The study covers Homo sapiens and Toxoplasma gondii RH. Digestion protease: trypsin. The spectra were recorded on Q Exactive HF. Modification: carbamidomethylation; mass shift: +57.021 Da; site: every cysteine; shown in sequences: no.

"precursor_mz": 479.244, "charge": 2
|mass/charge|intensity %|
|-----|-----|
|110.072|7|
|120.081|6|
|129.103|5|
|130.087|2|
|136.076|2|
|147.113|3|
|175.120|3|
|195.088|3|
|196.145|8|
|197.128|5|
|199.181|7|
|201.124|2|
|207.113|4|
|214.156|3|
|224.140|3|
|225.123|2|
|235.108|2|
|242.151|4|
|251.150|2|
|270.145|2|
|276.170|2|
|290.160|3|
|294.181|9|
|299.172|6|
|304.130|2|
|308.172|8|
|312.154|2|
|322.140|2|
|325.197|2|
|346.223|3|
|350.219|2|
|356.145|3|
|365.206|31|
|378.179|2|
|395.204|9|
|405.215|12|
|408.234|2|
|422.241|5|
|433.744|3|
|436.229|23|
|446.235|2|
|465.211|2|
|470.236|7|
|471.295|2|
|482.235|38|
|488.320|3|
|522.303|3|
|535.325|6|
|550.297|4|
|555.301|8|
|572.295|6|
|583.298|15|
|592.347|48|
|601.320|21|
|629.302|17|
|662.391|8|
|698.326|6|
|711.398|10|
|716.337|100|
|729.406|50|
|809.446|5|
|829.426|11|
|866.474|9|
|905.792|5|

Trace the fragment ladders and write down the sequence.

With m/z 479.244 and charge 2+, the precursor has a neutral mass of 956.473 Da.

y ions: C-terminus first, starting mass water plus a proton (19.018):
y1 175.120: +156.102 = R
y3 395.204: +220.084 = a gap consistent with G + Y
y4 482.235: +87.031 = S
y5 629.302: +147.067 = F
y6 716.337: +87.035 = S
y7 829.426: +113.089 = L/I
From the last y ion to the whole peptide (MH+): 128.05 = Q

Result: QLSFS[gap 220.084]R, incomplete where a mass is shown. L = Leu or Ile.

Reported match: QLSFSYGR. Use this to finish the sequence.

- YG: calculated 220.085, observed 220.084
Total: 956.472 Da calculated, 956.473 Da from the precursor.

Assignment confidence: very strong
Labelled peaks: immonium F (120.081), immonium Y (136.076), y1 (175.120), a2 (214.156), b2-H2O (224.140), b2-NH3 (225.123), b2 (242.151), internal SFS-H2O (304.130), b3-NH3 (312.154), internal SFS (322.140), y3-NH3 (378.179), y3 (395.204), y4-NH3 (465.211), prec-H2O^2 (470.236), y4 (482.235), y5 (629.302), y6-H2O (698.326), y6 (716.337), y7 (829.426)